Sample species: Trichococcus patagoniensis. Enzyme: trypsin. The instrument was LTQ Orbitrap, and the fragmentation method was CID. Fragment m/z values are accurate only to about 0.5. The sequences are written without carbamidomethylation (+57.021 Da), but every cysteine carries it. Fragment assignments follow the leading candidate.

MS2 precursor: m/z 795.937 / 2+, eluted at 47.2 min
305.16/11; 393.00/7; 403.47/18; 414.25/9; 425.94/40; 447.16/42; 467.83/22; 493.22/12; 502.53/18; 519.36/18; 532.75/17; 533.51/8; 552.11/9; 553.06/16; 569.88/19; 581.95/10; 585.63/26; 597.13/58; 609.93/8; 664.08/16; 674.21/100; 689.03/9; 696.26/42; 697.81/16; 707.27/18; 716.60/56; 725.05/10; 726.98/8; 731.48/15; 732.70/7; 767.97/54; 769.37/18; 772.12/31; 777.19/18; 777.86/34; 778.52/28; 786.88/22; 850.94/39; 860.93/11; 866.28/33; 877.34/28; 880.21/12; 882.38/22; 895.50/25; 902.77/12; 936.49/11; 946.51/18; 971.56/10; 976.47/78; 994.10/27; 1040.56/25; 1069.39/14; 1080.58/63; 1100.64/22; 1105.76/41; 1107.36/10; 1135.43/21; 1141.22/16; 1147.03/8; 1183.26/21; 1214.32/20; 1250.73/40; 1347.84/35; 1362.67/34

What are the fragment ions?
393.00 y3 | 493.22 b6-18 | 597.13 y5 | 674.21 y13^2 | 696.26 y6 | 707.27 b8-18 | 725.05 y14^2 | 778.52 b9-18 or y7-17 | 786.88 p-18^2 | 866.28 y8 | 877.34 b10-18 | 895.50 b10 | 976.47 b11-18 | 1080.58 y10 | 1250.73 y12 | 1347.84 y13

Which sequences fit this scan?
AATPGLLTAVVFGM[+15.9949]AR [confident]

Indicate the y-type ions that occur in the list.
y3, y5, y6, y8, y10, y12, y13 and y14.

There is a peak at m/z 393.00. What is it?
Identity of m/z 393.00: y3 - the last 3 residues (MAR), charge 1+.